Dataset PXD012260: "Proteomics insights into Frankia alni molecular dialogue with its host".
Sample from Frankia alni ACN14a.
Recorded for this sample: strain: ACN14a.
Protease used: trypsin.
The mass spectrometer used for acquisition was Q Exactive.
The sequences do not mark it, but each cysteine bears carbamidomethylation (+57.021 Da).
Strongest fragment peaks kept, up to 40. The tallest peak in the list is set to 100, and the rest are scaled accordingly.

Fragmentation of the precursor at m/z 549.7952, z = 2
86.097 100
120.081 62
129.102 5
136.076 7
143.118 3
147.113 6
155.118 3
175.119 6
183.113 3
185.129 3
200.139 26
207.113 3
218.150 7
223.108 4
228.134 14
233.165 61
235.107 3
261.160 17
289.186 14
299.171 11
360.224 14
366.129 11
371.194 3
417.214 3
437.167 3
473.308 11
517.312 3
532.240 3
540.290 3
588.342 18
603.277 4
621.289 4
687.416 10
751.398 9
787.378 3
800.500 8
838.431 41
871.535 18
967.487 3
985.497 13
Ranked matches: {"IFSYDIAAAK": "99%"}
Modifications: none | Error: +0.1 ppm | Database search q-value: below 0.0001 | Source protein: Proteasome subunit beta (prcB, Q0RLT7) | Residues: 168-177 | Organism: Frankia alni | Precursor neutral mass: 1097.576 Da | Order not shown by the fragments: Y4-D5
Peak identities:
147.113 → y1
218.150 → y2
289.186 → y3
360.224 → y4
473.308 → y5
751.398 → y7
838.431 → y8
985.497 → y9
261.160 → b2
129.102 → y1-H2O
200.139 → y2-H2O
967.487 → y9-H2O
233.165 → a2
185.129 → int(IA)
207.113 → int(FS-CO)
235.107 → int(FS)
366.129 → int(SYD)
371.194 → int(DIAA)
86.097 → imm. L/I
120.081 → imm. F
136.076 → imm. Y
Probable second peptide in the scan: NIALVATAVAR/2 at m/z 549.84, with y1 175.119, b2 228.134, b3 299.171, y5 517.312, y7 687.416, y8 800.500, y9 871.535